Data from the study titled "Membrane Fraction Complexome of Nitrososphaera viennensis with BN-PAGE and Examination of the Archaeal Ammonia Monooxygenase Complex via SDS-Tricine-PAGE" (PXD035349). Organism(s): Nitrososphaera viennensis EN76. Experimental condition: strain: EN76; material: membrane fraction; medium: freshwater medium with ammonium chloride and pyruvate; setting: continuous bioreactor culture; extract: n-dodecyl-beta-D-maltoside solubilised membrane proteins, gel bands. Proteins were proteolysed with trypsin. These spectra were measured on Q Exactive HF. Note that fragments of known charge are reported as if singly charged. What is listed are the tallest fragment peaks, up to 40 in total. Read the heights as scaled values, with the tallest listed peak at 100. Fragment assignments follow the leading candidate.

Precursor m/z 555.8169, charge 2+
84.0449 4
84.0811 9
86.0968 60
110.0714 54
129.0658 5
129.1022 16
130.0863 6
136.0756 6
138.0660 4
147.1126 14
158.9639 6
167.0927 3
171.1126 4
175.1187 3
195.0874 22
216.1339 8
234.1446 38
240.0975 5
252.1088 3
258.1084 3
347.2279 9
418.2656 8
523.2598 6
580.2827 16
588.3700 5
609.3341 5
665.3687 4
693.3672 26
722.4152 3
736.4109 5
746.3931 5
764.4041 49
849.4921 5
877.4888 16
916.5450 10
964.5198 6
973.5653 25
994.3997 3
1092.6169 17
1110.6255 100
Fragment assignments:
y1 +K 147.1126
y2 +S 234.1446
y3 +I 347.2279
y4 +A 418.2656
y6 +GL 588.3700
y10 916.5450
y11 +G 973.5653
b2 +HG 195.0874
b3 +G 252.1088
b6 +TGL 523.2598
b7 +G 580.2827
b8 +L 693.3672
b9 +A 764.4041
b10 +I 877.4888
b11 +S 964.5198
y1-H2O 129.1022
y1-NH3 130.0863
y2-H2O 216.1339
b9-H2O 746.3931
a2 167.0927
a8 665.3687
a9 736.4109
a10 849.4921
precursor 1110.6255
internal GL 171.1126
immonium K-NH3 84.0811
immonium L/I 86.0968
immonium H 110.0714
Candidates, best first:
#1 HGGTGLGLAISK (confidence 99%)
Modified residues: none
Molecular formula: C48H83N15O15
Precursor error: -0.1 ppm
Source protein: histidine kinase (NVIE_026350, A0A060HK76)
Residues: 738-749
Taxon: Nitrososphaera viennensis